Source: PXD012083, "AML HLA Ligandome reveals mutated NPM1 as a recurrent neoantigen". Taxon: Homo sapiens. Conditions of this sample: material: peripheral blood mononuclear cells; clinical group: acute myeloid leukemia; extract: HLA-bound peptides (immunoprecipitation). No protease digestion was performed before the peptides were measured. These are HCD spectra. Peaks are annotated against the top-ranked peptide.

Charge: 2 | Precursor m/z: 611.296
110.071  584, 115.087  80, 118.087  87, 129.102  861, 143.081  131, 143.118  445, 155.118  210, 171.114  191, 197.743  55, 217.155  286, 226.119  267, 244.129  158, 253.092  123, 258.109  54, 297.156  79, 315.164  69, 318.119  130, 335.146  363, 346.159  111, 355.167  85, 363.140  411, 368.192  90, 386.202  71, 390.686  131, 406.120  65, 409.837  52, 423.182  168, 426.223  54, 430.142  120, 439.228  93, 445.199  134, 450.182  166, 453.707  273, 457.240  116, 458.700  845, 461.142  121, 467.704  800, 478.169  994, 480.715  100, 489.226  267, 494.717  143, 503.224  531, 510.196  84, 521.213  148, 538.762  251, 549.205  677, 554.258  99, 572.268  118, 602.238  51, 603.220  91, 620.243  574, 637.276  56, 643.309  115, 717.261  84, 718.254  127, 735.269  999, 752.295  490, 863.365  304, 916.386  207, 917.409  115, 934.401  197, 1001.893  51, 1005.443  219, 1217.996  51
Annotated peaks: 118.09 is y1 +V, 217.16 is y2 +V, 363.14 is b3 +(-17.03)-QNH, 478.17 is b4 +D, 549.21 is b5 +A, 620.24 is b6 +A, 735.27 is b7 +D, 863.37 is b8 +K, 934.40 is b9 +A, 467.70 is b9++, 1005.44 is b10 +A, 503.22 is b10++, 461.14 is b4-NH3, 602.24 is b6-H2O, 603.22 is b6-NH3, 717.26 is b7-H2O, 423.18 is b8-H2O++, 916.39 is b9-H2O, 458.70 is b9-H2O++, 335.15 is a3, 521.21 is a5, 115.09 is int(AA-CO), 143.08 is int(AA), 143.12 is int(AV-CO), 171.11 is int(AV), 244.13 is int(DK), 253.09 is int(HD), 258.11 is int(DAA), 315.16 is int(ADK), 386.20 is int(AADK), 110.07 is imm(H)
Candidates, best first:
1. (-17.03)-QNHDAADKAAVV, very strong
Modifications: cyclisation to pyroglutamate on the N-terminus | Bond coverage: 9 of 11 | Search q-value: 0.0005 | Taxon: Homo sapiens | Measured neutral mass: 1220.577 Da | Order taken from the database: Q1-H3